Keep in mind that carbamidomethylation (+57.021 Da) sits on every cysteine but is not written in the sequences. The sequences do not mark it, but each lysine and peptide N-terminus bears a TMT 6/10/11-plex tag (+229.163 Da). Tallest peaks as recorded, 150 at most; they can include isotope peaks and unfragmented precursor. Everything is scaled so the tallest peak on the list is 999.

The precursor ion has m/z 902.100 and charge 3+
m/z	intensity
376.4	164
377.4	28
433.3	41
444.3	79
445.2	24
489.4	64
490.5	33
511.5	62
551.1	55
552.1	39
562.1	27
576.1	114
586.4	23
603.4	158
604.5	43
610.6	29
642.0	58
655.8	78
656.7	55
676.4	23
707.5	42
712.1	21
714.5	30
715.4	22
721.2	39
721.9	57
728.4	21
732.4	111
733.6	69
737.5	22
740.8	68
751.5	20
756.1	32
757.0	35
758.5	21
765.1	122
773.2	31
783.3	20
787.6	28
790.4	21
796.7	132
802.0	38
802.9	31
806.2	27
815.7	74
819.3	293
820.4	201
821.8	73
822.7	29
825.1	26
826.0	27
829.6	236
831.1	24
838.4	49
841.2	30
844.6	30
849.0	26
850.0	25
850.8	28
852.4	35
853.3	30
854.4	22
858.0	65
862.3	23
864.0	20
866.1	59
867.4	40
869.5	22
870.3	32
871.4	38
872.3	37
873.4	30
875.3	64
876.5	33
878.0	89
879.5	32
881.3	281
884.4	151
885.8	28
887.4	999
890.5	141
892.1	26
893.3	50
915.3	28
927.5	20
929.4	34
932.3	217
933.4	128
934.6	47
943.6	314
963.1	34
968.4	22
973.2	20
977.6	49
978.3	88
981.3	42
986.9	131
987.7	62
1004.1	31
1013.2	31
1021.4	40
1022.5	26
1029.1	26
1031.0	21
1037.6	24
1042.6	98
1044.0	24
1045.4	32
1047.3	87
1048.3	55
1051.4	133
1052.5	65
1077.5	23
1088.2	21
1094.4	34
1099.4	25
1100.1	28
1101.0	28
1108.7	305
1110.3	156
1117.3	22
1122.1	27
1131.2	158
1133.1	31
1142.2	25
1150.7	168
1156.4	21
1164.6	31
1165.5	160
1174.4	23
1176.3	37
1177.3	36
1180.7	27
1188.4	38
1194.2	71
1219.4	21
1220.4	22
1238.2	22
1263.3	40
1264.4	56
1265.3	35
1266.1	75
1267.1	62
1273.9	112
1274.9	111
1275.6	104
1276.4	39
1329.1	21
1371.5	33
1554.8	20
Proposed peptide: VDREYEECMSEDLSENIK
Match confidence: 99%
Elemental formula: C107[13C]8H184N26[15N]2O42S2 | Bonds covered: 10 of 17 | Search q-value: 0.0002 | Measured neutral mass: 2703.278 Da | Stretches of unproven order: V1-D2, R3-E7, C8-S10
Ion assignments:
376.4	y1
489.4	y2
603.4	y3
732.4	y4
819.3	y5
932.3	y6
1554.8	y11
1131.2	y16 2+
444.3	b2
1150.7	b7
576.1	b7 2+
765.1	b10 2+
829.6	b11 2+
887.4	b12 2+
943.6	b13 2+
986.9	b14 2+
1051.4	b15 2+
1108.7	b16 2+
1165.5	b17 2+
878.0	b12-H2O 2+
1042.6	b15-H2O 2+
978.3	b14-H2O 2+ or b14-NH3 2+
377.4	y1 13C
445.2	b2 13C
604.5	y3 13C
820.4	y5 13C
933.4	y6 13C

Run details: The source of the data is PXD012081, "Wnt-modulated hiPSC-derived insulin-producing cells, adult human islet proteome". The biological material was derived from Homo sapiens. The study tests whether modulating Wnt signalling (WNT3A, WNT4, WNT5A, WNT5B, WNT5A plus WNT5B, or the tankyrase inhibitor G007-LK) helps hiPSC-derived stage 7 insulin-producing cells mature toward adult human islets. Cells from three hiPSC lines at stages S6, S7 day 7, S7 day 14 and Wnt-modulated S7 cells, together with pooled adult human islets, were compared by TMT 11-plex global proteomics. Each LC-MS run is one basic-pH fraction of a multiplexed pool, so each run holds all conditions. Sample details: run type: fraction series; material: hiPSC-derived pancreatic endocrine cells and adult pancreatic islets (mixed in TMT pool); extract: basic pH reversed-phase peptide fraction. Proteins were subjected to digestion with trypsin. Note that the data were acquired on Orbitrap Fusion with CID fragmentation. Fragment masses are of low resolution, good to about 0.5 m/z.